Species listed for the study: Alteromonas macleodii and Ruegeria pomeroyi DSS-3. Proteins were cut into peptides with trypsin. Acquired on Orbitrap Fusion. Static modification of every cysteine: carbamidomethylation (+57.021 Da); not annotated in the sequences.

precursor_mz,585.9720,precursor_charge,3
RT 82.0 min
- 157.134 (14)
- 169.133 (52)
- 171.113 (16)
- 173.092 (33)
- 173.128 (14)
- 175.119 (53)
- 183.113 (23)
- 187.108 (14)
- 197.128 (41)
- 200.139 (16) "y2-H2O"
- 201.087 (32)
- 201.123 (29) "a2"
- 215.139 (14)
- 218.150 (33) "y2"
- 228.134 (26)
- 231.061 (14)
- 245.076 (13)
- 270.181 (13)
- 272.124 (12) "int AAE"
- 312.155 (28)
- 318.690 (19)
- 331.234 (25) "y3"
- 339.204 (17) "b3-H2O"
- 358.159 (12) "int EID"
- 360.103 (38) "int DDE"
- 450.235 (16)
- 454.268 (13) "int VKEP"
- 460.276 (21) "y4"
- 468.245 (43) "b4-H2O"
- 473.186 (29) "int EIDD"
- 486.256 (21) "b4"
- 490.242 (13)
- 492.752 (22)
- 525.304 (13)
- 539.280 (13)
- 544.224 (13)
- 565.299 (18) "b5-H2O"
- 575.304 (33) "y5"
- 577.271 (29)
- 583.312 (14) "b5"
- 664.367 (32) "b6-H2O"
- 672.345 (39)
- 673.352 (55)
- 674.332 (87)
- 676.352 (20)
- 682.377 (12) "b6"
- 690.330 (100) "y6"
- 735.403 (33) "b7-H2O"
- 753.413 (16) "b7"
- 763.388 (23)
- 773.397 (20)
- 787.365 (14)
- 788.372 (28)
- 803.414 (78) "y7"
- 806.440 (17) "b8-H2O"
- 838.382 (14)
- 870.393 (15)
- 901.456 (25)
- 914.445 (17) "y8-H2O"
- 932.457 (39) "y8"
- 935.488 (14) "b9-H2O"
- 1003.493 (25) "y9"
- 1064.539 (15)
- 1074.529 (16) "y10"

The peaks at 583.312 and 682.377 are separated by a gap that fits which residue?
Between the peaks lies a gap of 99.065, matching valine (V), for which the residue mass is 99.068.

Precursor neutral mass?
It is 1754.894 Da, since (m/z − 1.00728) × 3 gives that value.

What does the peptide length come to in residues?
16 residues.

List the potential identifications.
EVKEPVAAEIDDELAK, probability 99%

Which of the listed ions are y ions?
y2, y3, y4, y5, y6, y7, y8, y9 and y10.

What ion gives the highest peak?
m/z 690.330, ion y6, the last 6 residues (DDELAK), charge 1+.

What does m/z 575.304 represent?
m/z 575.304 is assigned as y5, that is, the last 5 residues (DELAK), charge 1+.

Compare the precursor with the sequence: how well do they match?
Error in ppm: +0.2 (calculated m/z 585.9719).